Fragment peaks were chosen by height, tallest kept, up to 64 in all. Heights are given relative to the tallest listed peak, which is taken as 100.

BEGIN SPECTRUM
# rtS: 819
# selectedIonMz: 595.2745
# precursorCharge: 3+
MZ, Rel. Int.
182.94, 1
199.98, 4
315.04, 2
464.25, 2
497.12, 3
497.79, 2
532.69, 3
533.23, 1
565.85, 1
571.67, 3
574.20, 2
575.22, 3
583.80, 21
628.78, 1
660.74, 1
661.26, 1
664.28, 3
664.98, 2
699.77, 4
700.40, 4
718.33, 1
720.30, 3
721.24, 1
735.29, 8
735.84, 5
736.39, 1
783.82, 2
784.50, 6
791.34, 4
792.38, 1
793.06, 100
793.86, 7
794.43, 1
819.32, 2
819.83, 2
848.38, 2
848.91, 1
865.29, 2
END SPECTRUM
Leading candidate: AQDAAAHAEQAQQDMAK
Reliability: 99%
Alternative assignments: none found
Modified residues: none
Calculated mass: 1782.7955 Da
Precursor mass error: +3.4 ppm
Intensity explained: 66%
Cleavages seen: 8 of 16
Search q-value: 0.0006
Precursor neutral mass: 1782.802 Da
Order not shown by the fragments: A6-E9, Q12-K17
Identified fragments: y6 at 720.30; y7 +A at 791.34; y12++ at 664.28; y13++ +A at 699.77; y14++ +A at 735.29; y15++ +D at 793.06; y16+++ +Q at 571.67; b2 +AQ at 199.98; b9 at 865.29; b10++ +Q at 497.12; b11++ +A at 532.69; y5-NH3 at 575.22; y6 13C at 721.24; y7 13C at 792.38

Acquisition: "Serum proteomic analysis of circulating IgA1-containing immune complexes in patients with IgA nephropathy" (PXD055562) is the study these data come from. Conditions of this sample: organism: Homo sapiens; material: blood serum; extract: polymeric IgA1 fraction. The proteins underwent trypsin digestion. Recorded on LTQ Orbitrap Velos. Fragment m/z values are accurate only to about 0.5.